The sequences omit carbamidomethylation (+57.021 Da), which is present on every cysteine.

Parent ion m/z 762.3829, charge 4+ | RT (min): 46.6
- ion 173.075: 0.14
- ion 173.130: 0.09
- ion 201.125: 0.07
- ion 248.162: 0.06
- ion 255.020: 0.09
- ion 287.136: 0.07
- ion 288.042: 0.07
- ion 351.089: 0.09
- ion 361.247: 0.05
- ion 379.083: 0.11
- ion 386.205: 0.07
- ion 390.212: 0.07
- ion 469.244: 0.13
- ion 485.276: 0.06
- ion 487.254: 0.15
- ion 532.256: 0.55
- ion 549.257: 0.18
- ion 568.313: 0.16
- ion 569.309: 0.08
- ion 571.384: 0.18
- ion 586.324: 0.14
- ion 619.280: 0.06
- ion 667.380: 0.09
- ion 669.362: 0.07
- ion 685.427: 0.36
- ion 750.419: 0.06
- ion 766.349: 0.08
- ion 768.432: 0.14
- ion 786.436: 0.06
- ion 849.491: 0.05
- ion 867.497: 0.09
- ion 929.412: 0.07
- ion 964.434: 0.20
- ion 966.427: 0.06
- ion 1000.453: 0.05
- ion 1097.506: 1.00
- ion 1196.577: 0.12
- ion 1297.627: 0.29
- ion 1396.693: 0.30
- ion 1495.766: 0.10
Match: (+42.01)-ETAEAYLGQPVKHAVITVPAYFNDSQR
Certainty: 0.90
Mods: acetylation on the N-terminus | Molecular formula: C137H208N36O43 | Calculated monoisotopic mass: 3045.5196 Da | Matched intensity: 33% | Bonds covered: 8 of 26 | Organism: Homo sapiens | Order taken from the database: E1-I16, N23-D24, S25-R27
What each peak is: 390.212 -> y(3), 549.257 -> y(9)++, 619.280 -> y(5), 766.349 -> y(6), 929.412 -> y(7), 1000.453 -> y(8), 1097.506 -> y(9), 1196.577 -> y(10), 1297.627 -> y(11)

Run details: Organism(s): Homo sapiens. Proteolytic enzyme: trypsin. Fragment ions were generated by HCD.